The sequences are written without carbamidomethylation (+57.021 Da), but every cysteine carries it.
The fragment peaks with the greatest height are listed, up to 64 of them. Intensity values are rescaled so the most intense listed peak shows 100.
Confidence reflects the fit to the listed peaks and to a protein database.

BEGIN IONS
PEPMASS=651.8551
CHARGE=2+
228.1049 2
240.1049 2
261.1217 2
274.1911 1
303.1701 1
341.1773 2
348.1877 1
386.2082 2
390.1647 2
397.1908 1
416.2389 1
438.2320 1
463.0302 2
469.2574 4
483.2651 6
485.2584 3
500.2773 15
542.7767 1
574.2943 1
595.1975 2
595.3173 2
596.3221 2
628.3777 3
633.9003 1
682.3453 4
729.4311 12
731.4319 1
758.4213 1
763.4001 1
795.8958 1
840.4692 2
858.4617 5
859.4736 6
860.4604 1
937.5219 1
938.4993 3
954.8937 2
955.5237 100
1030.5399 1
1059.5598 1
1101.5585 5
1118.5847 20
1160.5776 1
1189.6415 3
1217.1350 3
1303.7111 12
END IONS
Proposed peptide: LAYPETKPEVR - 99%
Molecular formula: C59H95N15O18
Source protein: Ubiquitin-protein ligase E3C (UBE3C, Q15386)
Position in protein: 559-569
Species: Homo sapiens
Stretches of unproven order: P8-E9, V10-R11
Marked peaks: y2 = 274.19 | y4 = 500.28 | y5 = 628.38 | y6 = 729.43 | y7 = 858.46 | y8 = 955.52 | y9 = 1118.58 | y10 = 1189.64 | y10++ = 595.32 | b3 = 348.19 | b5 = 574.29 | y3-NH3 = 386.21 | y4-NH3 = 483.27 | y7-H2O = 840.47 | y8-H2O = 937.52 | y8-NH3 = 938.50 | y8-H2O++ = 469.26 | y9-NH3 = 1101.56 | internal-YP = 261.12 | internal-YPE = 390.16 | internal-PETKPE = 682.35

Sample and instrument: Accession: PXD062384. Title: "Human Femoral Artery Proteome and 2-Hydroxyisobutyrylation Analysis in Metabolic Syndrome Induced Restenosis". Sample source (organism): Homo sapiens. Digestion of the proteins employed trypsin. MS/MS acquired on timsTOF Pro. Fragments with a clear isotope pattern were recalculated as singly charged ions.